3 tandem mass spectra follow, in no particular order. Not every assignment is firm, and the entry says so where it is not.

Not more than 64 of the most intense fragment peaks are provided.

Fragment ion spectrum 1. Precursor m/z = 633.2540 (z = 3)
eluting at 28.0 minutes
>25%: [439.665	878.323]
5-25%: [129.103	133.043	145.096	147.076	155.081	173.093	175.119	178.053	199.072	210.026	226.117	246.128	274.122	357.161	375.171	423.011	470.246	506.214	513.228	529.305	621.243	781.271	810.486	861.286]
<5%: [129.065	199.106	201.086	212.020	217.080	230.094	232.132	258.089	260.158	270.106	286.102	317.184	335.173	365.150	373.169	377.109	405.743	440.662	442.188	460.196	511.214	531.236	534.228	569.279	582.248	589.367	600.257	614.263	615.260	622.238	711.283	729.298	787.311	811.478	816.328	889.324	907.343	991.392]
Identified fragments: 133.043 (Imm-C(cam)), 145.096 (a_2), 155.081 (b_2-H2O), 173.093 (b_2), 175.119 (y_1), 199.072 (internal-ES-H2O), 201.086 (internal-AE), 217.080 (internal-ES), 226.117 (b_3-H2O), 230.094 (internal-PC[Carbamidomethyl]-CO), 246.128 (internal-C[Carbamidomethyl]L-CO), 258.089 (internal-PC[Carbamidomethyl]), 274.122 (internal-C[Carbamidomethyl]L), 373.169 (b_4), 377.109 (internal-SEC[Carbamidomethyl]), 439.665 (y_7^2), 442.188 (b_5-H2O), 460.196 (b_5), 506.214 (y_4), 513.228 (b_6-H2O), 531.236 (b_6), 600.257 (b_7-H2O), 621.243 (y_5), 729.298 (b_8-H2O), 781.271 (y_6), 861.286 (y_7-NH3), 878.323 (y_7), 889.324 (b_9-H2O), 907.343 (b_9), 991.392 (y_8)
Best candidate: ATAESASEC[Carbamidomethyl]LPC[Carbamidomethyl]DC[Carbamidomethyl]NGR
Match probability: 99%
Calculated mass: 1896.7400 Da; Bonds covered: 10 of 16; Taxon: Homo sapiens

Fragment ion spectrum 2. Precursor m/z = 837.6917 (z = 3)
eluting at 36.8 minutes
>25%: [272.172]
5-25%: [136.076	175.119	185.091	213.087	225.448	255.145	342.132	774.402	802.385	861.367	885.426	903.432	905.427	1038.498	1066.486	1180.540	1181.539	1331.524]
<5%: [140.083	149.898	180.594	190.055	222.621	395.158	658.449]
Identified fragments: 136.076 (Imm-Y), 175.119 (y_1), 185.091 (internal-PD-CO), 213.087 (internal-PD), 255.145 (y_2-NH3), 272.172 (y_2), 342.132 (internal-PDE), 802.385 (b_7), 861.367 (y_7), 885.426 (b_8-H2O), 903.432 (b_8), 1038.498 (a_9), 1066.486 (b_9), 1180.540 (b_10), 1331.524 (y_11)
Best candidate: RVSVC[Carbamidomethyl]AETYNPDEEEEDTDPR
Match probability: 90%
Calculated mass: 2510.0503 Da; Bonds covered: 7 of 20; Taxon: Homo sapiens

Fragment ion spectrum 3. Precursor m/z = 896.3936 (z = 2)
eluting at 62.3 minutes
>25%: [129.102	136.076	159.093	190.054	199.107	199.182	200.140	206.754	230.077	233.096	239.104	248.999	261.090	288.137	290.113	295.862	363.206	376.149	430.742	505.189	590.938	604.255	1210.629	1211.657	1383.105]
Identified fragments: no ion series assigned
Best candidate: no confident match

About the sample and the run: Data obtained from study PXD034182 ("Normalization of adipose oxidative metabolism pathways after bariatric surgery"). organism=Homo sapiens. The sample: material: subcutaneous abdominal adipose tissue; clinical group: morbid obesity; time: baseline (at surgery). The digesting enzyme was trypsin. Tandem mass spectra were obtained on Q Exactive HF by means of HCD fragmentation.